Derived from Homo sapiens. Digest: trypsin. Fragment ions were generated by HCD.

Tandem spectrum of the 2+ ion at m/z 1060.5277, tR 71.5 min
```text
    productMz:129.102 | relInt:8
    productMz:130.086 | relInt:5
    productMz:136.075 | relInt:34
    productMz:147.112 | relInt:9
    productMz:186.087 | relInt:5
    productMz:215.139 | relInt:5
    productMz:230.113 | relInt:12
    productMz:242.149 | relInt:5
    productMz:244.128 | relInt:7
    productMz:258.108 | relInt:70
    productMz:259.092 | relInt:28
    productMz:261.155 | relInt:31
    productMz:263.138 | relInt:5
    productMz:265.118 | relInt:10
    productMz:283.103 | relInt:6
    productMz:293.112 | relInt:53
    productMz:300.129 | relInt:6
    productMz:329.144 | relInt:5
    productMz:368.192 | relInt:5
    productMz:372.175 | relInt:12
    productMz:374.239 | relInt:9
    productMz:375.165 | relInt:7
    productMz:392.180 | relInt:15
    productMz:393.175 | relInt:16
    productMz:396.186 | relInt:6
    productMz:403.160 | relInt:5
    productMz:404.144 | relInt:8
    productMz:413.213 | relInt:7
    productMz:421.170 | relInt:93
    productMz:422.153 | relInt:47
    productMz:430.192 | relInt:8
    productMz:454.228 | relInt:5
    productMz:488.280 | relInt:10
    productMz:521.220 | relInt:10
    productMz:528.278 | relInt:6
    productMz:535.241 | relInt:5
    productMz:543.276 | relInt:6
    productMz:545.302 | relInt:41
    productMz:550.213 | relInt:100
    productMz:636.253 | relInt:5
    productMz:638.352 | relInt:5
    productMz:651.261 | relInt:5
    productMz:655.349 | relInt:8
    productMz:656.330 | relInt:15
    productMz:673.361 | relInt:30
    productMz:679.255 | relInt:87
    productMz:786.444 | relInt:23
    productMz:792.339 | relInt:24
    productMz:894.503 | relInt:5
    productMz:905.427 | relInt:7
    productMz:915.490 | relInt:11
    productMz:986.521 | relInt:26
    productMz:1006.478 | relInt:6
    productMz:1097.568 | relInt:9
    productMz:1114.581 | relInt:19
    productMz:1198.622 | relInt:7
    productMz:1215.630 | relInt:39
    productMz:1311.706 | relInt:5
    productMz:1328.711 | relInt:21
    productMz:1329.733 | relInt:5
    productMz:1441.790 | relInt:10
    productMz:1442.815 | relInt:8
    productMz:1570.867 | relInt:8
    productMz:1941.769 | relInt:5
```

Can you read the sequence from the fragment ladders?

The precursor, m/z 1060.5277 with charge state 2+, has neutral mass 2119.041 Da.

Starting from water plus a proton (19.018), the y series reads from the C-terminus:
y1 147.112: +128.094 = K
y2 261.155: +114.043 = N
y3 374.239: +113.084 = L/I
y4 488.280: +114.041 = N
y5 545.302: +57.022 = G
y6 673.361: +128.059 = Q
y7 786.444: +113.083 = L/I
y8 915.490: +129.046 = E
y9 986.521: +71.031 = A
y10 1114.581: +128.060 = Q
y11 1215.630: +101.049 = T
y12 1328.711: +113.081 = L/I
y13 1441.790: +113.079 = L/I
Last y ion to MH+: 678.26 = a gap, not read here

b series, reading in from the N-terminus, initial value a proton (1.007):
b2 258.108: +257.101 = a mass that would fit A + W, or C(+57.02) + P, or E + Q
b3 421.170: +163.062 = Y
b4 550.213: +129.043 = E
b5 679.255: +129.042 = E
b6 792.339: +113.084 = L/I
b7 905.427: +113.088 = L/I
b8 1006.478: +101.051 = T

These singly charged ions give only part of the sequence: (257.101 Da)YEELLTQAELQGNLNK. Each L may be isoleucine.

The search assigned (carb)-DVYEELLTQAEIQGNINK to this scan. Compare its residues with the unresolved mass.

Gap 257.101 -> (carb)-DV (257.101)
The whole peptide comes to 2119.043 Da, against 2119.041 measured.

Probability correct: 0.99
Matched peaks:
- 147.11: y1
- 261.16: y2
- 374.24: y3
- 488.28: y4
- 545.30: y5
- 673.36: y6
- 786.44: y7
- 915.49: y8
- 986.52: y9
- 1114.58: y10
- 1215.63: y11
- 1328.71: y12
- 1441.79: y13
- 258.11: b2
- 421.17: b3
- 550.21: b4
- 679.26: b5
- 792.34: b6
- 905.43: b7
- 1006.48: b8
- 129.10: y1-H2O
- 130.09: y1-NH3
- 244.13: y2-NH3
- 528.28: y5-NH3
- 656.33: y6-NH3
- 403.16: b3-H2O
- 230.11: a2
- 393.18: a3
- 651.26: a5
- 186.09: int. QG
- 215.14: int. LT
- 242.15: int. IQ
- 259.09: int. EE
- 263.14: int. VY
- 265.12: int. YE-CO
- 293.11: int. YE
- 300.13: int. QGN
- 329.14: int. QAE
- 372.18: int. EEL
- 392.18: int. VYE
- 404.14: int. YEE-H2O
- 413.21: int. IQGN
- 422.15: int. YEE
- 430.19: int. TQAE
- 521.22: int. VYEE
- 535.24: int. YEEL
- 136.08: immonium Y